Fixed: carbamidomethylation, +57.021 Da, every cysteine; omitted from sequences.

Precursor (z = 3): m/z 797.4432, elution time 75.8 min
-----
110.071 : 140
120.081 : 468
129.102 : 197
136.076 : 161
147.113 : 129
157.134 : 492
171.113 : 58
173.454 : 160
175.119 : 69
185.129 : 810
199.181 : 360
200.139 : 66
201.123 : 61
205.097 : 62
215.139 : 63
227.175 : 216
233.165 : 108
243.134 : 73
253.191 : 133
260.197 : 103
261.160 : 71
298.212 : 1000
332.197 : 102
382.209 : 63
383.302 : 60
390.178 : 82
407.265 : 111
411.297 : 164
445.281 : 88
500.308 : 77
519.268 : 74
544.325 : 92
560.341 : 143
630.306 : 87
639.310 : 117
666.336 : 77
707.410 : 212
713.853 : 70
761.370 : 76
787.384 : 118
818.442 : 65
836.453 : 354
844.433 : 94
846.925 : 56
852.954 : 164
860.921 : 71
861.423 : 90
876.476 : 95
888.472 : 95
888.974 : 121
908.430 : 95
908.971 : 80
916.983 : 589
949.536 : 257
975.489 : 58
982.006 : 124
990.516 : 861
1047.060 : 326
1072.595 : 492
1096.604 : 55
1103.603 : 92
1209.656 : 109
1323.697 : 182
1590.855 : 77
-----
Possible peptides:
1. AIIIFGANPAVNHPVGFQHFLK | 99%
Calculated monoisotopic mass: 2389.3059 Da; Precursor error: +0.8 ppm; Intensity explained: 73%; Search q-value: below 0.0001; Observed mass: 2389.308 Da; Order not fixed by the main ion series: A1-I2, P9-V11, P14-V15, G16-Q18
Interpreted peaks: 147.11 (y1), 260.20 (y2), 407.27 (y3), 544.33 (y4), 876.48 (y7), 1072.60 (y9), 1209.66 (y10), 1323.70 (y11), 1590.86 (y14), 852.95 (y15(2+)), 888.47 (y16(2+)), 916.98 (y17(2+)), 990.52 (y18(2+)), 1047.06 (y19(2+)), 1103.60 (y20(2+)), 185.13 (b2), 298.21 (b3), 411.30 (b4), 129.10 (y1-H2O), 844.43 (y15-NH3(2+)), 982.01 (y18-NH3(2+)), 157.13 (a2), 383.30 (a4), 171.11 (int(AV)), 199.18 (int(II-CO)), 205.10 (int(FG)), 227.18 (int(II)), 233.17 (int(IF-CO)), 261.16 (int(IF)), 382.21 (int(NPAV)), 390.18 (int(FGAN)), 519.27 (int(PAVNH)), 666.34 (int(PVGFQH)), 110.07 (imm H), 120.08 (imm F), 888.97 (y16(2+)+i)

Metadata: The study covers Sulfurospirillum multivorans and Sulfurospirillum cavolei NBRC 109482. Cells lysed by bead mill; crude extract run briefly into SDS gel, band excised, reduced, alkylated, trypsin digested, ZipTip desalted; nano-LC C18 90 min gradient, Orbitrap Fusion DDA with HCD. Experimental condition: material: cells; extract: crude extract, short SDS gel cleanup. Protein digestion was performed with trypsin. Peptides were fragmented with HCD and the spectra were recorded on Orbitrap Fusion.